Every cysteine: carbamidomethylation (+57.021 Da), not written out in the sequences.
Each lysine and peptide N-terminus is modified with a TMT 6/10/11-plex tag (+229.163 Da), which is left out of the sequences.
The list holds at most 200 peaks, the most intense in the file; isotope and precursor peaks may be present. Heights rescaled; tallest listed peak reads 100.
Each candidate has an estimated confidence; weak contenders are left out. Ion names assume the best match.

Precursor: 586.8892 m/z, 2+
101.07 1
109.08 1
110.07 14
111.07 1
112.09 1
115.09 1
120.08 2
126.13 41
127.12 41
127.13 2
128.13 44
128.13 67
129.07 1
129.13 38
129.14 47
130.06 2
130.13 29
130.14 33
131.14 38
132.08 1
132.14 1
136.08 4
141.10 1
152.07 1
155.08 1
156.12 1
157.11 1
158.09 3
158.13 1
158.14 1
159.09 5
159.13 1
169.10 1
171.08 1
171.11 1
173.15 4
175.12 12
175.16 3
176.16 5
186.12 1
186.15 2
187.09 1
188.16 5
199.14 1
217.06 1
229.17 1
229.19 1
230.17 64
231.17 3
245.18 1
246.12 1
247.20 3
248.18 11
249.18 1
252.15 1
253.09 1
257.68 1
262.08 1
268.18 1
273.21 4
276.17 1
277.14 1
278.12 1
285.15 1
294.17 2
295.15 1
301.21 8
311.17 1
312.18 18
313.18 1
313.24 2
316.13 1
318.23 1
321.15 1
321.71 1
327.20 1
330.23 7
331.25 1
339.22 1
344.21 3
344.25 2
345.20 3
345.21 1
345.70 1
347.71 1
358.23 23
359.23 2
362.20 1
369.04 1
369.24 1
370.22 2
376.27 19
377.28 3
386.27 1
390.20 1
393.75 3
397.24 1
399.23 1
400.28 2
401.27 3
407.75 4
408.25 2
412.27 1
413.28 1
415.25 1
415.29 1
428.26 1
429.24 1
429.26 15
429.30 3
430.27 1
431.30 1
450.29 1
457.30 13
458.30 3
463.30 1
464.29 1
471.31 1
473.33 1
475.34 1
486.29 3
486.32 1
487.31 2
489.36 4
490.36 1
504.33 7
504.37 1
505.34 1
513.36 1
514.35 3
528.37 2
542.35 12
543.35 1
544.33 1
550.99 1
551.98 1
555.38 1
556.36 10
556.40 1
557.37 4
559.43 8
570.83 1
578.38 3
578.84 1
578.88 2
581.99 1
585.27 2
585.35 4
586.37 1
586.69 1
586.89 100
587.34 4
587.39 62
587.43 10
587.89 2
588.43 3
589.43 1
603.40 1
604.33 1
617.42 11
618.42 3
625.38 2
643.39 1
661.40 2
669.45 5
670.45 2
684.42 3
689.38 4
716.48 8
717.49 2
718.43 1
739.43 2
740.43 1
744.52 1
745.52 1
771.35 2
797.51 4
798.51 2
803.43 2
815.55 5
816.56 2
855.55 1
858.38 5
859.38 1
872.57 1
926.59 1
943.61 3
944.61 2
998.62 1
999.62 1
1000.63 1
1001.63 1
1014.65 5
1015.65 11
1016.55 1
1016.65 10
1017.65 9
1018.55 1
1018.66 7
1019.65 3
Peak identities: y1 (376.27) | y2 (504.33) | y3 (617.42) | y4 (716.48) | y5 (815.55) | y6 (872.57) | b1 (301.21) | b2 (358.23) | b3 (457.30) | b4 (556.36) | b5 (669.45) | b6 (797.51) | y2-18 (486.32) | y2-17 (487.31) | y6-17 (855.55) | a1 (273.21) | a2 (330.23) | a3 (429.30) | a4 (528.37) | parent-17^2+ (578.38) | parent^2+ (586.89) | immonium Q (101.07) | tag ion (230.17) | tag reporter (126.13) | tag reporter (127.12) | tag reporter (127.13) | tag reporter (128.13) | tag reporter (128.13) | tag reporter (129.13) | tag reporter (129.14) | tag reporter (130.13) | tag reporter (130.14) | tag reporter (131.14) | tag reporter iso1 (132.14) | tag ion iso1 (231.17) | b2 iso1 (359.23) | y1 iso1 (377.28) | b3 iso1 (458.30) | y2 iso1 (505.34) | b4 iso1 (557.37) | parent^2+ iso1 (587.39) | y3 iso1 (618.42) | b5 iso1 (670.45) | y4 iso1 (717.49) | b6 iso1 (798.51) | y5 iso1 (816.56)
Leading candidate: AGVVLQK
Chance of being right: 50%
Close rivals: AGVLVQK, 20%
The peaks leave doubt about the order of one residue pair.
Precursor neutral mass: 1171.764 Da

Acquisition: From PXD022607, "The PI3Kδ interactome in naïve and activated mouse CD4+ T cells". Organism of origin: Mus musculus. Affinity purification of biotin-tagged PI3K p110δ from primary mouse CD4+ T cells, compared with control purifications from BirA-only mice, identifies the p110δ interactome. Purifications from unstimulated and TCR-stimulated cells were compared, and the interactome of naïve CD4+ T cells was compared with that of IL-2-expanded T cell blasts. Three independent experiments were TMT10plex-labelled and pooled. Experimental condition: material: CD4+ T cell blasts; extract: streptavidin affinity purification; mixed: p110δ-AviTag vs control pull-down, unstimulated vs TCR-stimulated. The proteins were cleaved with trypsin. Measured on Q Exactive Plus (HCD).